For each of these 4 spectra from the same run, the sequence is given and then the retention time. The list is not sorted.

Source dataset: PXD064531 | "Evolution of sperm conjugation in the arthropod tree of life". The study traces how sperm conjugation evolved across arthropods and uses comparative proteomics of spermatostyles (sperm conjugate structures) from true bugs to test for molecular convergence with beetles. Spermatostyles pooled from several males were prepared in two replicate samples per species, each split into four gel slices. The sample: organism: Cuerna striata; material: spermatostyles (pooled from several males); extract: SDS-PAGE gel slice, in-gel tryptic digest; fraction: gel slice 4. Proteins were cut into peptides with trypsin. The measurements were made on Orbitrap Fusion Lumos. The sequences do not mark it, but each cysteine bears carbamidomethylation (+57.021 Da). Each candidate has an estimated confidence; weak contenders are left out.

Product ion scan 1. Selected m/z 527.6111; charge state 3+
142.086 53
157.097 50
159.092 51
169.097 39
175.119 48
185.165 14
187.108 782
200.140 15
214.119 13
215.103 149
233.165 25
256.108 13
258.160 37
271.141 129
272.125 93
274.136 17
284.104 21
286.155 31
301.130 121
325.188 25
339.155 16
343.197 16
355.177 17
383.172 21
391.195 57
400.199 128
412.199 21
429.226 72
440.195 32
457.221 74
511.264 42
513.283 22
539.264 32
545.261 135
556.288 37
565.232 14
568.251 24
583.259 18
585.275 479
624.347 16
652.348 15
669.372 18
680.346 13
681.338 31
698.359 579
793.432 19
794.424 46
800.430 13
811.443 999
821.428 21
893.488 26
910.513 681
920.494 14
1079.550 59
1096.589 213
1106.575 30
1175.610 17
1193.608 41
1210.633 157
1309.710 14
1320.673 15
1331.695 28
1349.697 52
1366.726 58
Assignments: y7 = 811.443, a2 = 187.108, y8 = 910.513, y6 = 698.359, y5 = 585.275, y9 = 1096.589, y10 = 1210.633, b2 = 215.103, int(GVN) = 271.141, int(VNW) = 400.199, int(NW) = 301.130, b3 = 272.125, int(GVNW) = 457.221, y12 = 1366.726, y3 = 391.195, y12-17 = 1349.697, Imm-W = 159.092, int(VG) = 157.097, y1 = 175.119, y7-17 = 794.424, y10-17 = 1193.608, y2-18 = 286.155, y6-17 = 681.338, y8-17 = 893.488, y5-17 = 568.251, int(NWVI) = 513.283, y7-18 = 793.432, y11 = 1309.710, int(VN) = 214.119, y6-18 = 680.346
Likeliest peptide: DVGVNWVILGHSER
Confidence in the match: 0.99
Elution time: 82.8 minutes

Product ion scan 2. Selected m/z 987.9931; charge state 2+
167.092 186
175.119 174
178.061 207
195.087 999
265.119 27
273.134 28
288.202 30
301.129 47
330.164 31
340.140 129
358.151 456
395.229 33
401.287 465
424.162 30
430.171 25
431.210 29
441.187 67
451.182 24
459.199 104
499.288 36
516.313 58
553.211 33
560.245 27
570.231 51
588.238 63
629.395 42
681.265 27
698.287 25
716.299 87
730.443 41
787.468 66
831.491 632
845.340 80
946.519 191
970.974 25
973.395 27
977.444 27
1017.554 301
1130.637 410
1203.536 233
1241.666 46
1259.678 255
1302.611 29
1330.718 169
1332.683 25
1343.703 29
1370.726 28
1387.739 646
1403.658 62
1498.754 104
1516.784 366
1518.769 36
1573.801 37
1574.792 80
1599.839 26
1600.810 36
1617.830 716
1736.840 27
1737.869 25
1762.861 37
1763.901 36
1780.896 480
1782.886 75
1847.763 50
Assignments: b2 = 195.087, y15 = 1617.830, y13 = 1387.739, y7 = 831.491, y16 = 1780.896, y3 = 401.287, b3 = 358.151, y10 = 1130.637, y14 = 1516.784, y9 = 1017.554, y11 = 1259.678, y8 = 946.519, a2 = 167.092, y1 = 175.119, y12 = 1330.718, b3-18 = 340.140, b4 = 459.199, b7 = 716.299, b8 = 845.340, b4-18 = 441.187, b5 = 588.238, y4 = 516.313, b5-18 = 570.231, int(HY) = 301.129, y11-18 = 1241.666, y5 = 629.395, y6 = 730.443, y15-17 = 1600.810, y4-17 = 499.288, int(TLD) = 330.164, y2 = 288.202, int(DTTL) = 431.210, int(HY-28) = 273.134, a5 = 560.245, int(YT) = 265.119, b7-18 = 698.287, int(YTEG) = 451.182
Likeliest peptide: GHYTEGAELADTTLDLIR
Confidence in the match: 0.99
Probable second peptide in the scan: FDPTITVPETWAENSNR, 2+, precursor 988.97. Ions: y8 = 977.444, y10 = 1203.536, y11 = 1302.611, y12 = 1403.658
Elution time: 89.4 minutes

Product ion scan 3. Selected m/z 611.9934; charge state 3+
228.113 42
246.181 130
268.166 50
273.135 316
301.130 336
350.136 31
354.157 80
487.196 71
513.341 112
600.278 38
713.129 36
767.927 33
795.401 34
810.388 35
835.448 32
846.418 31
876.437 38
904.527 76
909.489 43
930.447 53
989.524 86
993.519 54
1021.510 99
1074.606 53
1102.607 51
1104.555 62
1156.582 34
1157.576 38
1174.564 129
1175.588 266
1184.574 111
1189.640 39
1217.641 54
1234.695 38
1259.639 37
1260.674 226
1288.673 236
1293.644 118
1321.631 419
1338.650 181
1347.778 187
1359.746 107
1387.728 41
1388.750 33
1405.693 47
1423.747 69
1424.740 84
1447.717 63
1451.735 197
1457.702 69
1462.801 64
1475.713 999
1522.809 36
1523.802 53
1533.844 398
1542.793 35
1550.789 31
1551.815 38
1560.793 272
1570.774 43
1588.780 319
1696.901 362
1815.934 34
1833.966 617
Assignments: b13 = 1475.713, prec = 1833.966, b11 = 1321.631, y14 = 1533.844, y15 = 1696.901, b2 = 301.130, b14 = 1588.780, a2 = 273.135, a14 = 1560.793, y12 = 1347.778, y2 = 246.181, b10 = 1174.564, a11 = 1293.644, y5 = 513.341, b3-18 = 354.157, y8 = 904.527, b4 = 487.196, b13-18 = 1457.702, y13 = 1462.801, a13 = 1447.717, b8 = 930.447, int(PGL) = 268.166, b14-18 = 1570.774, y11 = 1234.695, b5 = 600.278, int(YAD) = 350.136
Likeliest peptide: HYADLSSRPFFPGLVK
Confidence in the match: 0.99
Elution time: 82.6 minutes

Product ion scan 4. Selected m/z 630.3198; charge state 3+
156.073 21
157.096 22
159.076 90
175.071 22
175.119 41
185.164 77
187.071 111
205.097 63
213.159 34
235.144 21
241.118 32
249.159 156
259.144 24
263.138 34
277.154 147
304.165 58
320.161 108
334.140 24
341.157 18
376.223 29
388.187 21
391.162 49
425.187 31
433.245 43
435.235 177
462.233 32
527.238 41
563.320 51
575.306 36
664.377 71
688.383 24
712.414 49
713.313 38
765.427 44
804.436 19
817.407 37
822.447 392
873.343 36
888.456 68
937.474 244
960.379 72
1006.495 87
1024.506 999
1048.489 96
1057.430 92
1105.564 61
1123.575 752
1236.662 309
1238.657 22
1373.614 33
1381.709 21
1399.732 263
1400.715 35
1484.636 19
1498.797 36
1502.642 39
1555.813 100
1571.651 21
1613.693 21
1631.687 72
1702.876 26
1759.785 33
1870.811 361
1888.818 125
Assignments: y9 = 1024.506, y10 = 1123.575, y7 = 822.447, y11 = 1236.662, y12 = 1399.732, y8 = 937.474, y3 = 435.235, int(YL-28) = 249.159, int(YL) = 277.154, b2 = 187.071, int(GVY) = 320.161, y14 = 1555.813, a2 = 159.076, y9-18 = 1006.495, int(LV-28) = 185.164, y5 = 664.377, int(FG) = 205.097, y10-18 = 1105.564, int(FGV) = 304.165, b4 = 391.162, y6 = 765.427, int(GVYL) = 433.245, y1 = 175.119, y13 = 1498.797, int(VY) = 263.138, int(LV) = 213.159, int(VYL) = 376.223, y15 = 1702.876, b3 = 334.140, int(GV) = 157.096, int(VY-28) = 235.144, y12-18 = 1381.709, y7-18 = 804.436
Likeliest peptide: GEFGVYLVSDGTTKPYR
Confidence in the match: 0.99
Elution time: 74.7 minutes